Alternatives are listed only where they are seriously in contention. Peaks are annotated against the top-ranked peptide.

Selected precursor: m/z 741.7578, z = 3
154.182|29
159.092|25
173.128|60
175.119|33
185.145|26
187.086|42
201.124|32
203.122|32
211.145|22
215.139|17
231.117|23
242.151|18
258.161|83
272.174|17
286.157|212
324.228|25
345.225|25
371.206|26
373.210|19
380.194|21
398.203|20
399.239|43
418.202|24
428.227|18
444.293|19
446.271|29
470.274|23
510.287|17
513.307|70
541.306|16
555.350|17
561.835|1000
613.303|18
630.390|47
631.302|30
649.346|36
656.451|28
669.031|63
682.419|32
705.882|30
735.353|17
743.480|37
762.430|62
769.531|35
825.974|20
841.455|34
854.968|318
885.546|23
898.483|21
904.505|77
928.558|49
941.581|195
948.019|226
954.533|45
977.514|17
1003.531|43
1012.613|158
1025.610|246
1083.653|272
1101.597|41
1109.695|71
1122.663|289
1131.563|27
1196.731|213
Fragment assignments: [(175.12, "y1 +R"), (446.27, "y4 +ASL"), (630.39, "y6 +AL"), (743.48, "y7 +L"), (928.56, "y9 +GQ"), (1025.61, "y10 +P"), (513.31, "y10^2"), (1122.66, "y11 +P"), (561.84, "y11^2"), (231.12, "b2 +VM"), (631.30, "b6"), (841.46, "b8 +PL"), (954.53, "b9 +L"), (1101.60, "b10 +F"), (613.30, "b6-H2O"), (203.12, "a2"), (173.13, "int. SL-CO"), (201.12, "int. SL"), (211.15, "int. PL"), (215.14, "int. LT"), (242.15, "int. QL"), (324.23, "int. PLL"), (380.19, "int. PPGQ")]
Best match: VMLTDAPLLFPPGQLALASLR (prob. 99%)
Mods: none; Molecular formula: C103H171N25O27S; Error: +0.8 ppm; Matched intensity: 45%; Neutral mass: 2222.252 Da; Order not shown by the fragments: V1-M2, L3-A6, P7-L8, G13-Q14, A16-L17, A18-L20

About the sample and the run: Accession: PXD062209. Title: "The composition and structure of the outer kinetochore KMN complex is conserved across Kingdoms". Sample: Arabidopsis thaliana. Recorded for this sample: material: cell suspension culture; extract: GSrhino affinity purification, on-bead digest. Digestion was done with trypsin. Analysis was carried out on Q Exactive.